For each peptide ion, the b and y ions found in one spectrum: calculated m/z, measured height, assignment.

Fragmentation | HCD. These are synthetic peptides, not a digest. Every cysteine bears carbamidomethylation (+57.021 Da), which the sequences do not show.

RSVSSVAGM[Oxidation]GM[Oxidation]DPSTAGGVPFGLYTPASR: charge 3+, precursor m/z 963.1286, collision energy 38
175.119 208 y(1)
244.140 22 b(2)
262.151 43 y(2)
266.148 31 y(5)^2
333.188 19 y(3)
343.209 81 b(3)
430.241 411 y(4)
446.221 26 b(9)^2
474.732 31 b(10)^2
517.273 66 b(5)
531.289 166 y(5)
554.793 43 y(10)^2
605.763 30 b(12)^2
616.341 232 b(6)
654.290 28 b(13)^2
687.378 263 b(7)
694.352 258 y(6)
744.400 125 b(8)
807.436 80 y(7)
864.457 338 y(8)
891.435 113 b(9)
948.457 51 b(10)
1011.526 161 y(9)
1095.492 47 b(11)
1108.579 999 y(10)
1207.647 33 y(11)
1210.519 159 b(12)
1264.668 68 y(12)
1321.690 131 y(13)
1392.727 63 y(14)
1493.775 34 y(15)
1580.807 22 y(16)

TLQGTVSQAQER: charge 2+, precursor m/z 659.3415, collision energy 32
175.119 124 y(1)
215.139 312 b(2)
304.162 81 y(2)
343.198 91 b(3)
359.678 15 y(6)^2
400.219 39 b(4)
409.212 12 y(7)^2
432.220 106 y(3)
459.736 6 y(8)^2
501.267 17 b(5)
503.257 253 y(4)
552.276 61 y(10)^2
600.335 16 b(6)
608.818 7 y(11)^2
631.316 204 y(5)
718.348 982 y(6)
817.416 431 y(7)
918.464 249 y(8)
975.485 999 y(9)
1103.544 409 y(10)
1216.628 4 y(11)

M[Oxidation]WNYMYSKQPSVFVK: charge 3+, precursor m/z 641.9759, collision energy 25
147.113 195 y(1)
246.181 85 y(2)
334.122 232 b(2)
338.705 118 y(6)^2
393.250 83 y(3)
448.165 77 b(3)
466.782 72 y(8)^2
492.318 21 y(4)
510.298 123 y(9)^2
560.733 39 b(8)^2
591.830 272 y(10)^2
611.228 105 b(4)
624.762 77 b(9)^2
657.350 274 y(11)^2
676.403 883 y(6)
738.881 339 y(12)^2
742.269 50 b(5)
795.903 999 y(13)^2
804.461 183 y(7)
839.873 25 b(13)^2
888.943 301 y(14)^2
905.332 39 b(6)
932.556 50 y(8)
992.364 44 b(7)
1019.588 69 y(9)
1120.459 27 b(8)
1182.652 34 y(10)
1248.518 33 b(9)
1313.692 29 y(11)

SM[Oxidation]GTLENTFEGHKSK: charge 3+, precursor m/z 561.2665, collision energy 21
147.113 8 y(1)
234.145 8 y(2)
235.075 174 b(2)
278.664 7 y(5)^2
292.096 7 b(3)
393.144 9 b(4)
467.243 6 y(8)^2
524.265 23 y(9)^2
588.786 44 y(10)^2
645.328 81 y(11)^2
685.363 33 y(6)
695.852 64 y(12)^2
724.362 999 y(13)^2
768.343 6 b(14)^2
797.880 7 y(14)^2

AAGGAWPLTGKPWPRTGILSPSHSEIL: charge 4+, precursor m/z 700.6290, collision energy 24
132.102 42 y(1)
143.081 239 b(2)
200.103 39 b(3)
245.186 25 y(2)
257.124 71 b(4)
328.162 96 b(5)
514.241 65 b(6)
597.325 25 y(16)^3
724.378 21 b(8)
730.407 32 y(20)^3
762.758 462 y(21)^3
782.404 28 y(7)
824.441 30 b(16)^2
824.785 257 y(22)^3
848.464 73 y(23)^3
852.443 38 b(25)^3
867.471 117 y(24)^3
869.436 22 y(8)
882.447 16 b(10)
886.478 999 y(25)^3
890.138 24 b(26)^3
895.483 88 y(16)^2
910.157 69 y(26)^3
1143.634 61 y(21)^2

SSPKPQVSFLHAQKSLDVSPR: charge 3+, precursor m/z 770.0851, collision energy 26
175.119 31 y(1)
272.172 27 y(2)
359.204 23 y(3)
400.219 23 b(4)
451.259 19 y(8)^2
458.272 171 y(4)
550.807 46 y(10)^2
573.299 31 y(5)
604.825 49 b(11)^2
619.336 65 y(11)^2
640.343 50 b(12)^2
686.383 16 y(6)
704.373 39 b(13)^2
749.412 19 y(13)^2
768.420 100 b(14)^2
773.415 100 y(7)
792.928 47 y(14)^2
842.462 38 y(15)^2
901.510 47 y(8)
906.492 18 y(16)^2
925.992 142 b(17)^2
955.018 999 y(17)^2
1019.042 24 b(19)^2
1019.066 24 y(18)^2
1029.569 76 y(9)
1067.592 56 y(19)^2
1071.583 29 b(10)
1100.606 66 y(10)
1237.665 28 y(11)
1279.679 18 b(12)
1584.849 16 y(14)

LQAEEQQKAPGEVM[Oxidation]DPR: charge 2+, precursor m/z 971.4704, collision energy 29
175.119 17 y(1)
242.150 46 b(2)
272.172 999 y(2)
442.230 15 b(4)
571.272 27 b(5)
699.331 24 b(6)
827.389 26 b(7)
850.899 39 y(15)^2
916.419 215 y(8)
955.484 26 b(8)
987.456 107 y(9)
1026.521 189 b(9)
1115.551 47 y(10)
1670.769 92 b(15)

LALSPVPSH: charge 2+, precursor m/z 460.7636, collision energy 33
156.077 347 y(1)
185.128 328 b(2)
243.109 76 y(2)
268.645 137 y(5)^2
298.213 49 b(3)
312.161 23 y(6)^2
340.162 999 y(3)
385.245 23 b(4)
439.230 54 y(4)
536.283 178 y(5)
623.315 138 y(6)
736.399 49 y(7)
765.451 21 b(8)
807.436 36 y(8)

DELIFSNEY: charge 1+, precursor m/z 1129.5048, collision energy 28
182.081 6 y(1)
245.077 313 b(2)
311.124 30 y(2)
358.161 999 b(3)
425.167 58 y(3)
471.245 452 b(4)
512.199 43 y(4)
618.313 95 b(5)
659.267 123 y(5)
705.345 41 b(6)
772.351 27 y(6)
819.388 8 b(7)
885.435 9 y(7)
948.431 111 b(8)

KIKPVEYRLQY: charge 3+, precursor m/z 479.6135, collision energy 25
182.081 679 y(1)
234.171 9 b(4)^2
242.186 129 b(2)
283.705 124 b(5)^2
310.140 38 y(2)
348.226 110 b(6)^2
370.281 60 b(3)
371.698 26 y(5)^2
423.224 23 y(3)
429.758 25 b(7)^2
436.219 14 y(6)^2
507.808 121 b(8)^2
534.280 129 y(8)^2
564.350 137 b(9)^2
566.402 38 b(5)
579.325 111 y(4)
598.327 177 y(9)^2
628.380 999 b(10)^2
654.869 265 y(10)^2
695.445 25 b(6)
742.388 313 y(5)
871.431 236 y(6)
970.499 11 y(7)
1067.552 80 y(8)

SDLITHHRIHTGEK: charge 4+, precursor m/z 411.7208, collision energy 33
147.113 333 y(1)
167.092 76 y(3)^2
203.066 342 b(2)
276.155 60 y(2)
316.150 39 b(3)
333.177 190 y(3)
372.200 211 y(9)^3
405.883 282 y(10)^3
420.738 80 y(7)^2
429.234 20 b(4)
434.225 271 y(4)
437.902 39 b(11)^3
443.578 163 y(11)^3
480.754 129 b(8)^2
481.272 127 y(12)^3
489.267 595 y(8)^2
519.615 42 y(13)^3
530.282 37 b(5)
557.797 495 y(9)^2
571.283 100 y(5)
608.321 999 y(10)^2
656.349 114 b(11)^2
664.863 436 y(11)^2
667.341 17 b(6)
684.367 64 y(6)
840.469 76 y(7)
960.501 75 b(8)
977.528 239 y(8)
1114.586 18 y(9)

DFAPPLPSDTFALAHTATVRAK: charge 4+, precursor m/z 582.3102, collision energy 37
147.113 286 y(1)
263.103 999 b(2)
334.140 283 b(3)
431.193 248 b(4)
442.259 353 y(8)^2
477.778 232 y(9)^2
528.245 210 b(5)
534.320 174 y(10)^2
562.637 100 y(16)^3
569.838 319 y(11)^2
574.367 172 y(5)
643.372 266 y(12)^2
645.404 369 y(6)
665.034 394 y(19)^3
693.896 79 y(13)^2
746.452 802 y(7)
751.410 178 y(14)^2
794.926 268 y(15)^2
843.452 684 y(16)^2
883.511 555 y(8)
948.521 87 y(18)^2
954.548 439 y(9)
1067.632 198 y(10)
1138.669 174 y(11)